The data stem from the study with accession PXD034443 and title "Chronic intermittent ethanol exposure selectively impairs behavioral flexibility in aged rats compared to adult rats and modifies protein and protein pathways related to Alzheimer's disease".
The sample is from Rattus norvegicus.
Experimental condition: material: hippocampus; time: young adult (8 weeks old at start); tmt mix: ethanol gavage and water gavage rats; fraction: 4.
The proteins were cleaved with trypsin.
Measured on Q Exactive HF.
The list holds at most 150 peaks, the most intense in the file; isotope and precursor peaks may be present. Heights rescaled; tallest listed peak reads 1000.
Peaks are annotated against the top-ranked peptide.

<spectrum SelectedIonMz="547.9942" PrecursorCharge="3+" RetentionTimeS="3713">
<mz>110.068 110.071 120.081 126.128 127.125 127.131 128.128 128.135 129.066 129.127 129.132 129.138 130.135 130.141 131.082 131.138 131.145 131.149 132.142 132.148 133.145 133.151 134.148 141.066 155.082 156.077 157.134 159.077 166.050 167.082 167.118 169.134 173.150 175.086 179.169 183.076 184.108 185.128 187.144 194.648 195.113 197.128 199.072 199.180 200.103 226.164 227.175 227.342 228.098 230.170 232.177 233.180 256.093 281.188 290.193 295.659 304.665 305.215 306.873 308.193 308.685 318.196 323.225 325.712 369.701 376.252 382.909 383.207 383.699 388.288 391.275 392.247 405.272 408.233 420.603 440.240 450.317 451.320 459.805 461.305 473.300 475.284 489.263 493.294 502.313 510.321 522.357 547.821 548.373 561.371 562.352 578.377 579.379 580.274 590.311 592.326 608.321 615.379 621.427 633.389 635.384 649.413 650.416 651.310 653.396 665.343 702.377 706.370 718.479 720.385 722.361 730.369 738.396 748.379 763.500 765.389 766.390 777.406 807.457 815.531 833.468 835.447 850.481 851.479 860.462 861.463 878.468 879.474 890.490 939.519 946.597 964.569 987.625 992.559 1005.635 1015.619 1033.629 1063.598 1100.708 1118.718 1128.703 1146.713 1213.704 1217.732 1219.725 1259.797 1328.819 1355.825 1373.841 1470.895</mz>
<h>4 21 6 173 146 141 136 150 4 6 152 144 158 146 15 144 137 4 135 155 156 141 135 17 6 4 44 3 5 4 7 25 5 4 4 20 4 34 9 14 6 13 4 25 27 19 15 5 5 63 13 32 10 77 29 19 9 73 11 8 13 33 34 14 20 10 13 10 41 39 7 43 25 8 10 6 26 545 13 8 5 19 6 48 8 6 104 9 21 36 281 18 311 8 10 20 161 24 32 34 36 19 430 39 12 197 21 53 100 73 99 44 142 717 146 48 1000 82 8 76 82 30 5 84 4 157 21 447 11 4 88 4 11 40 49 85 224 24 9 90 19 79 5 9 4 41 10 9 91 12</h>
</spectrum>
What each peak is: tag reporter 126.128, tag reporter 127.125, tag reporter 127.131, tag reporter 128.128, tag reporter 128.135, tag reporter 129.127, tag reporter 129.132, tag reporter 129.138, tag reporter 130.135, tag reporter 130.141, int. GT-CO 131.082, tag reporter 131.138, tag reporter 131.145, tag reporter 131.149, tag reporter 132.142, tag reporter 132.148, tag reporter 133.145, tag reporter 133.151, tag reporter 134.148, int. GT-H2O 141.066, int. LA-CO 157.134, int. GT 159.077, int. LA 185.128, int. IL-CO 199.180, int. AQ 200.103, y1++ 226.164, int. IL 227.175, y2++ 290.193, whole tag 305.215, y3++ 325.712, b1 392.247, y1 451.320, b2-H2O 475.284, b2 493.294, y2-H2O 561.371, y2-NH3 562.352, y2 579.379, b3-H2O 590.311, b3 608.321, y3-NH3 633.389, y3 650.416, b4 665.343, a5 738.396, b5-H2O 748.379, y4 763.500, b5 766.390, a6 851.479, b6-H2O 861.463, b6 879.474, a7 964.569, b7 992.559, b8 1063.598
Sequence: (tmtpro)-STDGTILAQK(tmtpro)
Match confidence: 99%
Modifications: a TMTpro tag on the N-terminus and a TMTpro tag on K10
Elemental formula: C59[13C]14H126N14[15N]4O23
Monoisotopic mass: 1640.9594 Da
Precursor error: +0.8 ppm
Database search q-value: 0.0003
Order taken from the database: none